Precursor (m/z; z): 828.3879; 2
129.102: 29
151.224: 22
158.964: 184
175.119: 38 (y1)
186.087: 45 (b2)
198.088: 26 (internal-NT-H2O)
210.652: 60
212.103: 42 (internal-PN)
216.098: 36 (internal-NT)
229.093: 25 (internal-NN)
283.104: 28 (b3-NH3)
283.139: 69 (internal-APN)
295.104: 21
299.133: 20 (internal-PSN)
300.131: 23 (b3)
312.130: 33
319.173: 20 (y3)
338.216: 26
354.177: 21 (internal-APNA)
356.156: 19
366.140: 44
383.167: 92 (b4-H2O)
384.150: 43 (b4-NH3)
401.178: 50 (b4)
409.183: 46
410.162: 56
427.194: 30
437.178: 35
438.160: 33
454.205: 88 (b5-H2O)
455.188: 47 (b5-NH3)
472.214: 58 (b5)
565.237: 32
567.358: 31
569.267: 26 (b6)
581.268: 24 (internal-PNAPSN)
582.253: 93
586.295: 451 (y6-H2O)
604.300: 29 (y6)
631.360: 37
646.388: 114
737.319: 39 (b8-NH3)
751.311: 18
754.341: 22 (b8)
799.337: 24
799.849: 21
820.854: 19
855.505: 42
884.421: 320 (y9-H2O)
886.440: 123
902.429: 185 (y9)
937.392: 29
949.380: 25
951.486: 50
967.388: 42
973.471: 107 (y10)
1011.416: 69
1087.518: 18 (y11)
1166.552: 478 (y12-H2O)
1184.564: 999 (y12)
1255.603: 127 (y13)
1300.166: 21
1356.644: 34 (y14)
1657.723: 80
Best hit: ANNTAPNAPSNP[Oxidation]ATGSR, probability 0.65
Observed mass: 1654.761 Da

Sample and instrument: The sample material stems from Candidatus Nitrosocaldus cavascurensis. Experimental condition: material: cell membrane fraction; medium: freshwater medium with 1 mM ammonium chloride and 1 mM pyruvate; setting: bioreactor batch culture at 68 °C, pH 7.0; extract: n-dodecyl-beta-D-maltoside solubilized membrane proteins, blue-native PAGE gel bands. Proteins were digested with trypsin. Acquisition instrument: Q Exactive HF. Note that fragments of known charge are reported as if singly charged.